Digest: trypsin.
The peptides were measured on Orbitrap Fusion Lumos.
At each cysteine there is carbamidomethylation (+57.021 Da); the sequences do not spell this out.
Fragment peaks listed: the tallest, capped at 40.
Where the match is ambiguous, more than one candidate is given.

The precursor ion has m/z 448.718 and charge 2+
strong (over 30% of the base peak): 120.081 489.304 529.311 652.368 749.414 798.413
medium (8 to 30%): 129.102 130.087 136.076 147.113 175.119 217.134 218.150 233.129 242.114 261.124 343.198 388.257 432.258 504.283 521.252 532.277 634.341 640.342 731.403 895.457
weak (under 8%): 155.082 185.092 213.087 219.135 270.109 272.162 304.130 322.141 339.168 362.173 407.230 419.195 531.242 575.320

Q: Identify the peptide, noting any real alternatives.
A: FDISMQR (fairly high, 85%); or another sequence or form (very low, 15%)

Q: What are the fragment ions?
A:
Imm-F: 120.081
y1: 175.119
y4(2+): 261.124
y4: 521.252
y5: 634.341
Likely interfering peptide: FPYTGLAK (2+), giving y1 147.113, y2 218.150, y4 388.257, y5 489.304, y6 652.368, y7 749.414